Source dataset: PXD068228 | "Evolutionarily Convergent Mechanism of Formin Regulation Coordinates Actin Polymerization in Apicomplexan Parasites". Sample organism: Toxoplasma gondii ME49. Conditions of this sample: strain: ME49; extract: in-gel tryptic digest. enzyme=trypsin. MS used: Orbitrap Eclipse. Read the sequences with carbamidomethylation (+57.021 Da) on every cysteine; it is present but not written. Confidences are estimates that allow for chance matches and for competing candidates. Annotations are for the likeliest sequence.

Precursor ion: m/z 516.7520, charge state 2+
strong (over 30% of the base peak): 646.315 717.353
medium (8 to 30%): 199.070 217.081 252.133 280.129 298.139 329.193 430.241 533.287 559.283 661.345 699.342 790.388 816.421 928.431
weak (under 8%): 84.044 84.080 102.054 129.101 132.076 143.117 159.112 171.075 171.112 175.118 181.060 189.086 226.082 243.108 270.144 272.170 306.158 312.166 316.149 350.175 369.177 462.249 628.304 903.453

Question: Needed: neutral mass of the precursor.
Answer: First m/z − 1.00728, then × 2: 1031.489 Da.

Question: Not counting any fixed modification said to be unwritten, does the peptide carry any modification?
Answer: No modifications to list.

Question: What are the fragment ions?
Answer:
mz,ion
175.12,y1
272.17,y2
329.19,y3
430.24,y4
559.28,y5
646.32,y6
717.35,y7
816.42,y8
903.45,y9
217.08,b2
316.15,b3
312.17,y3-NH3
628.30,y6-H2O
699.34,y7-H2O
350.18,y7-H2O++
199.07,b2-H2O
298.14,b3-H2O
369.18,b4-H2O
102.05,a1
189.09,a2
143.12,internal VA-CO
171.11,internal VA
84.04,E-H2O immonium

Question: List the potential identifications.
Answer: ESVASETGPR, probability 99%

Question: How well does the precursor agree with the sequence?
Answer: Theory gives m/z 516.7515; the error is then +1.1 ppm.

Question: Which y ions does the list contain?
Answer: y1, y2, y3, y4, y5, y6, y7, y8 and y9.

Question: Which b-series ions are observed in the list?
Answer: b2 and b3.

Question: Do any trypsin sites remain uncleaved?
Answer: Zero.